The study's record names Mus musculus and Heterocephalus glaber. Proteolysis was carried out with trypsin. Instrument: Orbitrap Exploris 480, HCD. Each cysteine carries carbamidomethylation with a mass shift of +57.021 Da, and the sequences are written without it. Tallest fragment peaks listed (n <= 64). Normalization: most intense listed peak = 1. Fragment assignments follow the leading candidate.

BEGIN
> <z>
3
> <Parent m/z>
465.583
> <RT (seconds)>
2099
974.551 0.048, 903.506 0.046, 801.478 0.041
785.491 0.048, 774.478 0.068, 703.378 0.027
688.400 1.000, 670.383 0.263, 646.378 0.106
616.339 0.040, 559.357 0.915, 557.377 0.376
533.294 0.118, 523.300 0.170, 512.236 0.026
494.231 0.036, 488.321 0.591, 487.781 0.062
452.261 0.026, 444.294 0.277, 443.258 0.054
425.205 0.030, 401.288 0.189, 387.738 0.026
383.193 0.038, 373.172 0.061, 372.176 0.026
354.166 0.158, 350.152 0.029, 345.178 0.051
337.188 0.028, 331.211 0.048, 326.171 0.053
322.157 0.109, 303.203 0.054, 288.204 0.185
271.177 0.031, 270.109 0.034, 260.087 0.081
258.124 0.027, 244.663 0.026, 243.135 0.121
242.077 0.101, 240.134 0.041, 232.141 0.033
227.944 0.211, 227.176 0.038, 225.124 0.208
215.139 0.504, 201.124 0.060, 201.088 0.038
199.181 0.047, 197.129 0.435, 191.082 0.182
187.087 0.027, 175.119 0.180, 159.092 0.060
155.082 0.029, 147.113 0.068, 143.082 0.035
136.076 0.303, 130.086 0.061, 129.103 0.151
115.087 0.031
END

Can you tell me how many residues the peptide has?
12 residues long.

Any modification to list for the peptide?
No, nothing to report.

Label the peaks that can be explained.
147.113 [y(1)], 303.203 [y(3)], 533.294 [y(5)], 646.378 [y(6)], 774.478 [y(7)], 387.738 [y(7)^2], 452.261 [y(8)^2], 974.551 [y(9)], 487.781 [y(9)^2], 523.300 [y(10)^2], 616.339 [y(11)^2], 350.152 [b(2)], 129.103 [y(1)-18], 130.086 [y(1)-17], 443.258 [y(8)-18^2], 322.157 [a(2)], 136.076 [imm. Y], 159.092 [imm. W]

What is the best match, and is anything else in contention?
YWAAEKITEGVK
Reliability: near certain
Probable second peptide in the scan: GSDIIIVGR, 2+, precursor 465.27. Ions: 175.119 [y(1)], 232.141 [y(2)], 260.087 [b(3)], 331.211 [y(3)], 373.172 [b(4)], 444.294 [y(4)], 557.377 [y(5)], 785.491 [y(7)]